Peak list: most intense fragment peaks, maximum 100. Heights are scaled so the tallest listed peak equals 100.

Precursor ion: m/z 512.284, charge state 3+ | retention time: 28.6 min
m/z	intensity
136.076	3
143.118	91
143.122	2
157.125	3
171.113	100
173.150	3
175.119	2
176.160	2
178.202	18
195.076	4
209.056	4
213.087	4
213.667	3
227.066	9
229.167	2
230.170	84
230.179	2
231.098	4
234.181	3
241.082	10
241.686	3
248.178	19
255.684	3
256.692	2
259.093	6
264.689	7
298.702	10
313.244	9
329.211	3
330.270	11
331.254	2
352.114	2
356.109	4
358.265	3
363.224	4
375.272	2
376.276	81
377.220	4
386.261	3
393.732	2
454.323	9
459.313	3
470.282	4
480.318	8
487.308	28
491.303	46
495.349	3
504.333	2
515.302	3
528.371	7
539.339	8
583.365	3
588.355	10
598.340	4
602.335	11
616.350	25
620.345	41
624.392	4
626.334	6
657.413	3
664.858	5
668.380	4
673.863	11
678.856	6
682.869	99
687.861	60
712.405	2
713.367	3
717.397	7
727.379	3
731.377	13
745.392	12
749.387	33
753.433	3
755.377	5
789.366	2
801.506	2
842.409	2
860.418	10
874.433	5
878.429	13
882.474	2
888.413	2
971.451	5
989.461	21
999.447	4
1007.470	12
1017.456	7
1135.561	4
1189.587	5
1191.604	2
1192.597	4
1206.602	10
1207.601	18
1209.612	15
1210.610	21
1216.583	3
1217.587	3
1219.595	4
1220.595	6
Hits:
1) EEK[+229.1629]DAELDK[+229.1629], 70%
2) EEK[+229.1629]DALEDK[+229.1629], 15%
3) EEK[+229.1629]DEALDK[+229.1629], 15%
Observed mass: 1533.830 Da
Ion assignments, taking the likeliest candidate:
230.170 whole tag
231.098 a(2)
241.082 b(2)-H2O
259.093 b(2)
358.265 y(1)-H2O
376.276 y(1)
393.732 y(5)-H2O++
491.303 y(2)
588.355 a(3)
598.340 b(3)-H2O
616.350 b(3)
713.367 b(4)-H2O
731.377 b(4)

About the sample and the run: The biological source of the sample is Mus musculus. Recorded for this sample: run type: fraction series; material: liver; genotype: Hlcs floxed; time: 24 h fasted; tmt mix: eGFP-injected control and iCre-injected Hlcs liver knockout; fraction: 11. The digestion used trypsin. Fragmentation was carried out by HCD, with Orbitrap Fusion Lumos as the instrument.